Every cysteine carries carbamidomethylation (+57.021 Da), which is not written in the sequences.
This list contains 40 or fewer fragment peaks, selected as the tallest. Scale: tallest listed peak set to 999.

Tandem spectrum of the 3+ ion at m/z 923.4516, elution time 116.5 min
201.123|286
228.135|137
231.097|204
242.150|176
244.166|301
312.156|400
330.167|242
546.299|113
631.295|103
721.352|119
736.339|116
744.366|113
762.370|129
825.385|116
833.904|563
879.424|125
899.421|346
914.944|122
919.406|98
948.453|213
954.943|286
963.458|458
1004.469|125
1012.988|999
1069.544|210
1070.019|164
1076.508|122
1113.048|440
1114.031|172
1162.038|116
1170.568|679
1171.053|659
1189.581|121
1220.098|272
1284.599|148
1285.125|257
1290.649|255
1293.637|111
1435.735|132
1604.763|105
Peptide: VTEVDSIVQMPEMNHQEVEELRR [high, 90%]
Modifications: none
Elemental formula: C115H190N34O41S2
Monoisotopic mass: 2767.3269 Da
Precursor error: +2.2 ppm
Bond coverage: 9 of 22
From protein: SKN-1 Dependent Zygotic transcript (sdz-27, Q93932)
Species: Caenorhabditis elegans
Observed mass: 2767.333 Da
Stretches of unproven order: V1-T2, P11-R23
Fragment annotation:
833.904,y13²⁺
899.421,y14²⁺
963.458,y15²⁺
1012.988,y16²⁺
1069.544,y17²⁺
1113.048,y18²⁺
1170.568,y19²⁺
1220.098,y20²⁺
1284.599,y21²⁺
201.123,b2
330.167,b3
631.295,b6
744.366,b7
825.385,y13-NH3²⁺
954.943,y15-NH3²⁺
1004.469,y16-NH3²⁺
1162.038,y19-NH3²⁺
312.156,b3-H2O
228.135,internal-VQ
231.097,internal-TE

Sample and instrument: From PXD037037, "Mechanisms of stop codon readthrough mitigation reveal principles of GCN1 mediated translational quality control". The study covers Caenorhabditis elegans and Homo sapiens. Digestion of the proteins employed trypsin. Acquisition details: instrument Q Exactive HF, fragmentation HCD.